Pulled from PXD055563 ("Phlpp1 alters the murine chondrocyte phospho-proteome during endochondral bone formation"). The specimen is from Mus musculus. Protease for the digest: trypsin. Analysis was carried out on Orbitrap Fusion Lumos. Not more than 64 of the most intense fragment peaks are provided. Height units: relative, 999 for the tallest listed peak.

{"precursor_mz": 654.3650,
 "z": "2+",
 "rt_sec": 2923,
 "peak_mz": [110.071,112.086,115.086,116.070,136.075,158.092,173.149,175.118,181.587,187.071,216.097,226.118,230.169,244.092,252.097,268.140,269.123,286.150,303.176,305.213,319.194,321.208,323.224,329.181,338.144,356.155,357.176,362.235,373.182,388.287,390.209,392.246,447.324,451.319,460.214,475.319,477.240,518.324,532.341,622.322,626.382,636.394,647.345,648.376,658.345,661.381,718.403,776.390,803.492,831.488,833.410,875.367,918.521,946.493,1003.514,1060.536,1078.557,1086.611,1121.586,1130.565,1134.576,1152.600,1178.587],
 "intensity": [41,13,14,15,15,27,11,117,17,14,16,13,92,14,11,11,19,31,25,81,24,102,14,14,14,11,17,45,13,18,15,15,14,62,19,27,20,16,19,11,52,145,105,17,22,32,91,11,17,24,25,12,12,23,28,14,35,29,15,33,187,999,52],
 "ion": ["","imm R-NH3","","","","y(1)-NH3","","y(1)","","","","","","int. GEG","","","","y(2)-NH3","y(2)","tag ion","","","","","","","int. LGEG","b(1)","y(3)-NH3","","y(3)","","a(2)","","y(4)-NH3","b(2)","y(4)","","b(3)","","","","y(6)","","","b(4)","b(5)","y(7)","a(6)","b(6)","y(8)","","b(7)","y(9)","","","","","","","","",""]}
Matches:
1. (tmtpro)-GLGEGISSQR: 99%
Elemental formula: C48[13C]7H95N15[15N]2O19
Error: -0.9 ppm
Cleavages seen: 9 of 9
Protein: Zinc finger SWIM domain-containing protein 8 (Zswim8, Q3UHH1)
Neutral mass: 1306.715 Da